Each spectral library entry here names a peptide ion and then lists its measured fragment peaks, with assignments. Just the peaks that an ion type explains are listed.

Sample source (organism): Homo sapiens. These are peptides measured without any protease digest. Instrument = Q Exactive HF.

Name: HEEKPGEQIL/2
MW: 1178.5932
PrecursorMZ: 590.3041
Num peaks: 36
84.045 14 Imm-E-H2O
84.081 17 Imm-K-NH3
86.097 46 Imm-L/I
101.071 6 Imm-Q
102.055 19 Imm-E
110.072 100 Imm-H
132.102 8 y1+
155.081 7 internal PG
230.113 5 internal EQ-CO
239.114 12 a2+
245.187 6 y2+
249.098 7 b2-H2O+
258.107 3 internal EQ
267.109 32 b2+
284.125 18 internal PGE
378.138 8 b3-H2O+
395.178 7 b7-H2O++
396.151 10 b3+
404.185 3 b7++
412.181 14 internal PGEQ
459.208 10 b8-H2O++
459.703 13 b8-NH3++
468.215 18 b8++
515.754 3 b9-H2O++
516.247 5 b9-NH3++
524.247 7 b4+
524.758 9 b9++
525.264 13 internal PGEQI
581.792 4 precursor-NH3++
639.331 3 y6-NH3+
656.364 10 y6+
789.353 9 b7-H2O+
807.359 3 b7+
913.503 4 y8+
935.419 7 b8+
1042.540 3 y9+
How sure: 99%